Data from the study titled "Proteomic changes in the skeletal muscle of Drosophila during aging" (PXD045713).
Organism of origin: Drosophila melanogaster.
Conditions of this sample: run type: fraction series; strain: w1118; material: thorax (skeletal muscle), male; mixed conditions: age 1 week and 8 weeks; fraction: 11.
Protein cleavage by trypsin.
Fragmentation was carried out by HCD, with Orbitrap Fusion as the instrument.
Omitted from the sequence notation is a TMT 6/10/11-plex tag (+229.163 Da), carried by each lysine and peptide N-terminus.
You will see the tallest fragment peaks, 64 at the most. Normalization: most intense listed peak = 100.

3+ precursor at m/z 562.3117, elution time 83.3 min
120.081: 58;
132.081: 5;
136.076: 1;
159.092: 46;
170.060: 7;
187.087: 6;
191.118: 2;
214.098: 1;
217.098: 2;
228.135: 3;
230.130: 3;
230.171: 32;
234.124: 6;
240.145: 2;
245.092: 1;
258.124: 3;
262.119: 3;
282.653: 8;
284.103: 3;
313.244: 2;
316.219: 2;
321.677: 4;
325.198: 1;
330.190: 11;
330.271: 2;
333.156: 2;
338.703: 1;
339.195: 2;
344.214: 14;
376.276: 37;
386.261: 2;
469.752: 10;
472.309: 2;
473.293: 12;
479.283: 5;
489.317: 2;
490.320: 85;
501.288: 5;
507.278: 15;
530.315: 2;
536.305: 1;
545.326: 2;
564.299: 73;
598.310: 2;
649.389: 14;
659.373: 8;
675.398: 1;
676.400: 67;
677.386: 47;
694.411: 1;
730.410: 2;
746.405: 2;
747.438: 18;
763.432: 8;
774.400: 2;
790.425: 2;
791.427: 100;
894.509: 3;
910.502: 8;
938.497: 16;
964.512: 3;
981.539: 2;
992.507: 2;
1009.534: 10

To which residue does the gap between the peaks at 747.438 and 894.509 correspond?
Gap of 147.071 observed, consistent with residue mass 147.068 for phenylalanine (F).

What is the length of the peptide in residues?
10 residues.

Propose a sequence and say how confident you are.
NYGINFAWNK (secure, 99%)

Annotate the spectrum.
791.427 = b5, 490.320 = y2, 564.299 = b3, 676.400 = y3, 120.081 = imm. F, 677.386 = b4, 159.092 = imm. W, 376.276 = y1, 230.171 = tag ion, 747.438 = y4, 938.497 = b6, 507.278 = b2, 344.214 = b1, 649.389 = a4, 473.293 = y2-NH3, 330.190 = y3-NH3²⁺, 1009.534 = b7, 910.502 = a6, 763.432 = a5, 659.373 = b4-H2O, 234.124 = internal NF-CO, 479.283 = a2, 262.119 = internal NF, 228.135 = internal IN, 230.130 = internal AW-CO, 894.509 = y5, 258.124 = internal AW, 981.539 = a7, 992.507 = b7-NH3, 774.400 = b5-NH3, 333.156 = internal NFA, 316.219 = a1, 472.309 = y2-H2O, 730.410 = y4-NH3, 536.305 = a3, 338.703 = y3²⁺, 136.076 = imm. Y

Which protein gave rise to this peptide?
NADH dehydrogenase [ubiquinone] iron-sulfur protein 4, mitochondrial (ND-18, Q9VWI0), residues 167 to 176.

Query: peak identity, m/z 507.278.
mz=507.278; ion=b2; description=the first 2 residues (NY), charge 1+

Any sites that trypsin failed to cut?
No.

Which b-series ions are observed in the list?
b1, b2, b3, b4, b5, b6 and b7.